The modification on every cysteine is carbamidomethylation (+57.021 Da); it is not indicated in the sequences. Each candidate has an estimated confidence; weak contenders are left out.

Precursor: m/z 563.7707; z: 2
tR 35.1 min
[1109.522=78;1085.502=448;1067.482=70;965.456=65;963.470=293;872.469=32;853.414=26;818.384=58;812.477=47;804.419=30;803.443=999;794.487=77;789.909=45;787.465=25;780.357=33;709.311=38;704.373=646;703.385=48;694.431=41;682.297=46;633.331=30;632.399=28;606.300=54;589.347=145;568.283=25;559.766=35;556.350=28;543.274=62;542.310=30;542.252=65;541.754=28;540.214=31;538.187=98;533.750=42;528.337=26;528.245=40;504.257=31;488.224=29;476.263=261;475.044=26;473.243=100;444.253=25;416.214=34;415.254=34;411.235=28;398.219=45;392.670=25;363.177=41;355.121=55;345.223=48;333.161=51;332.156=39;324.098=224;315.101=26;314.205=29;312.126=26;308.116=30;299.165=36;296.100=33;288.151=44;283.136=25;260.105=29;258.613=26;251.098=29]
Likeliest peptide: YCVDIMAVR
Estimated confidence: 99%
Modifications: only the fixed ones
Protein match: Chemotaxis protein CheW (cheW, O87715)
Residues: 25-33
Specificity: one end was not made by the enzyme
Order not shown by the fragments: A7-R9
Peak annotations: 803.443 (y7); 704.373 (y6); 963.470 (y8); 476.263 (y4); 324.098 (b2); 589.347 (y5); 345.223 (y3); 260.105 (internal CV)

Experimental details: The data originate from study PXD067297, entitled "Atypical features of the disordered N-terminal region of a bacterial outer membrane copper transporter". The sample was sourced from Caulobacter vibrioides NA1000. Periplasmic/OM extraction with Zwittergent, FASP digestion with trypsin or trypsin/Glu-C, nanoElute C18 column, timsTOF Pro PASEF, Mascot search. The sample: strain: NA1000; medium: PYE. Protease: trypsin. Instrument of acquisition: timsTOF Pro.